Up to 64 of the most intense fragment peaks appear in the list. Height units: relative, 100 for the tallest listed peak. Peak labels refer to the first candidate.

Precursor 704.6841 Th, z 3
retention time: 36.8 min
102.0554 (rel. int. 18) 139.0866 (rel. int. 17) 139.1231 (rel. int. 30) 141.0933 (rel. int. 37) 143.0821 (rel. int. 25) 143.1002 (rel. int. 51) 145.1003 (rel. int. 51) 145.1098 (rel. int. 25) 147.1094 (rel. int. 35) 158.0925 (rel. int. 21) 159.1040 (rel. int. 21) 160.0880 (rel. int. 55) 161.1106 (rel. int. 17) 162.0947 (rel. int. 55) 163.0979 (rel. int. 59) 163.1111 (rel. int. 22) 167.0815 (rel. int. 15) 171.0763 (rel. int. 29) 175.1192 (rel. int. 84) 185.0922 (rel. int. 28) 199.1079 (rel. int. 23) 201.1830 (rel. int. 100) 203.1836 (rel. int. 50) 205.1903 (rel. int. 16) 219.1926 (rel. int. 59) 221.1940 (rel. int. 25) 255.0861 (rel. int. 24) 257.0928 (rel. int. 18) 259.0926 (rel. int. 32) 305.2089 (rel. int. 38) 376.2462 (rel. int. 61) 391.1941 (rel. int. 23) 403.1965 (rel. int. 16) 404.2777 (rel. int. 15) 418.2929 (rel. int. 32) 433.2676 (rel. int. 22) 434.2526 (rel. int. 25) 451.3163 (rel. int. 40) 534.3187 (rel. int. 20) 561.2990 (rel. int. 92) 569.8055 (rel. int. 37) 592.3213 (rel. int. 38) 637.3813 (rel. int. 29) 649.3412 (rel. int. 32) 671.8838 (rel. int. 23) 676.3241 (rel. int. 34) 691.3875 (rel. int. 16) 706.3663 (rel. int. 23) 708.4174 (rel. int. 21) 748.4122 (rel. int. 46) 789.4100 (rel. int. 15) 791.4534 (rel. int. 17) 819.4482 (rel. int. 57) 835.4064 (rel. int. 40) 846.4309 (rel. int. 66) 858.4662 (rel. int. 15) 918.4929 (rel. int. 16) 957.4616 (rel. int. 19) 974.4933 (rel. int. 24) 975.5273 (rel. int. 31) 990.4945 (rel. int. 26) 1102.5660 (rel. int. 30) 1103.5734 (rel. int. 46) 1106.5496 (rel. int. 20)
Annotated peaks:
immonium E	102.0554
y(1)-NH3	158.0925
y(1)	175.1192
b(1)	376.2462
y(3)	391.1941
b(2)	433.2676
b(3)	534.3187
y(5)	561.2990
b(4)	649.3412
y(6)	676.3241
b(5)	706.3663
y(7)	789.4100
b(6)	835.4064
y(8)	846.4309
y(9)-NH3	957.4616
y(9)	974.4933
Sequence: (itraq8)-AGTDGETTTQGLDGLSER
Est. probability: 0.99
Calculated monoisotopic mass: 2111.0285 Da | Precursor error: +0.9 ppm | Share of listed intensity explained: 28% | Bonds covered: 13 of 17 | From protein: Fructose-bisphosphate aldolase C (ALDOC, P09972) | Species: Homo sapiens | Observed mass: 2111.030 Da

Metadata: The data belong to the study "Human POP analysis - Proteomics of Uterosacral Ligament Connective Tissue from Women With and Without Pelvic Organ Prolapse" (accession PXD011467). organism=Homo sapiens. Sample details: material: uterosacral ligament connective tissue. Cleaved with trypsin. These spectra were measured on Q Exactive.